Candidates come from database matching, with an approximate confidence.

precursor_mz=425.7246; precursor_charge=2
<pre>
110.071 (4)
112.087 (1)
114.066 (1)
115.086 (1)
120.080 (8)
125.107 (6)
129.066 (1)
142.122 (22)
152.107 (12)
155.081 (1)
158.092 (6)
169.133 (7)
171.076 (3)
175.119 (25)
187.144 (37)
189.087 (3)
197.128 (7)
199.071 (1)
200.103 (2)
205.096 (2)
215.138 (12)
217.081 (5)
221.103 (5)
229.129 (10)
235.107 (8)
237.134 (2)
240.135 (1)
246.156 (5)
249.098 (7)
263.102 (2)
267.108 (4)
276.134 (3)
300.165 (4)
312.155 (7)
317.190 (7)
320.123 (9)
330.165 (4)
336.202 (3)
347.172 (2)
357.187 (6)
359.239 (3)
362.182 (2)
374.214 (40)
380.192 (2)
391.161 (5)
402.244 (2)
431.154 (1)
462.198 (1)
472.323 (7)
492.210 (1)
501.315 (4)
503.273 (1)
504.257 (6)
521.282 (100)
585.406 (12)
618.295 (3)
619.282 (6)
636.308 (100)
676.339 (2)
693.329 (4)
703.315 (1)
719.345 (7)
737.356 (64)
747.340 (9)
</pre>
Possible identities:
- LTDFGAAR (firm, 99%)
Mods: none
Formula: C37H59N11O12
Precursor error: +0.2 ppm
Matched intensity: 79%
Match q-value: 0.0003
Observed mass: 849.435 Da
Stretches of unproven order: none
Labelled peaks: immonium R-17 (112.087) | immonium F (120.080) | int. GA (129.066) | y1-17 (158.092) | y1 (175.119) | a2 (187.144) | int. TD-28 (189.087) | b2-18 (197.128) | int. TD-18 (199.071) | int. GAA (200.103) | int. FG (205.096) | b2 (215.138) | int. TD (217.081) | y2-17 (229.129) | int. DF-28 (235.107) | y2 (246.156) | int. DF (263.102) | int. FGA (276.134) | y3-17 (300.165) | b3-18 (312.155) | y3 (317.190) | int. DFG (320.123) | b3 (330.165) | int. FGAA (347.172) | y4-17 (357.187) | y4 (374.214) | int. DFGA (391.161) | y5-17 (504.257) | y5 (521.282) | y6-18 (618.295) | y6-17 (619.282) | y6 (636.308) | y7-18 (719.345) | y7 (737.356)

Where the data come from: Proteolysis: trypsin. The instrument used was Orbitrap Fusion Lumos.